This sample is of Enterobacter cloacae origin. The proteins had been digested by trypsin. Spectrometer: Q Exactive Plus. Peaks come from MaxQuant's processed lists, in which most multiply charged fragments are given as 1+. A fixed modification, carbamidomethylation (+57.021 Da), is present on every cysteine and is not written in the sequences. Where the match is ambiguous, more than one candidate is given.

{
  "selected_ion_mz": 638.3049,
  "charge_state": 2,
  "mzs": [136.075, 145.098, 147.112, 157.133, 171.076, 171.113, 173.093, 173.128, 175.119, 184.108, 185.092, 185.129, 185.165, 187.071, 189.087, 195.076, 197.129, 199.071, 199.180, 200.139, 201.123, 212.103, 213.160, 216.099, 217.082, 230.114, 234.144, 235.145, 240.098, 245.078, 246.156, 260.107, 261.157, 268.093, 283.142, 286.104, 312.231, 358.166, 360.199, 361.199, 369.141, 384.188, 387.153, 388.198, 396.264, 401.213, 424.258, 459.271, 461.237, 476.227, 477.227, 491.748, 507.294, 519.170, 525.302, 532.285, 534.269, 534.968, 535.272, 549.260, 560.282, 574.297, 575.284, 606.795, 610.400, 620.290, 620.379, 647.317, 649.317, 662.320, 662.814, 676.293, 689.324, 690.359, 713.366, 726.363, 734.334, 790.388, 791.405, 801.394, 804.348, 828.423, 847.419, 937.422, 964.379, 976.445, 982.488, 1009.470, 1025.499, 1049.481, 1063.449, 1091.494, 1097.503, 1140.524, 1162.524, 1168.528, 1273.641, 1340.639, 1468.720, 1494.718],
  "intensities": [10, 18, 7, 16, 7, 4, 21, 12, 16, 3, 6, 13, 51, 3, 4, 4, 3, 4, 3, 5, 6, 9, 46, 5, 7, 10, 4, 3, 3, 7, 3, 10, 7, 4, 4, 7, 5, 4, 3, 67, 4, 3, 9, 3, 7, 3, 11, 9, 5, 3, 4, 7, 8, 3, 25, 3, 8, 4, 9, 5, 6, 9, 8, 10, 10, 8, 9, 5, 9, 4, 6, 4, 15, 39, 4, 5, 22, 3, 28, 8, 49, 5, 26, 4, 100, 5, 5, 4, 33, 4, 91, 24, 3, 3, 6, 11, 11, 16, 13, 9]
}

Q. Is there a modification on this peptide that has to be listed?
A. The answer is no.

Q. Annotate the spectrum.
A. y1 at 175.119 | y2 at 246.156 | y3 at 360.199 | y4 at 459.271 | y5 at 574.297 | y6 at 689.324 | y7 at 804.348 | y8 at 964.379 | y9 at 1063.449 | b2 at 213.160 | b3 at 312.231 | a2 at 185.165

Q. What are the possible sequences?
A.
  VIVCDDDVNAR (confident)

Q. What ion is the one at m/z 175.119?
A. Peak m/z 175.119 -> y1: the last residue (R), charge 1+.

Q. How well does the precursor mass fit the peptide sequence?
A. m/z calculated: 638.3035. Resulting error: +2.2 ppm.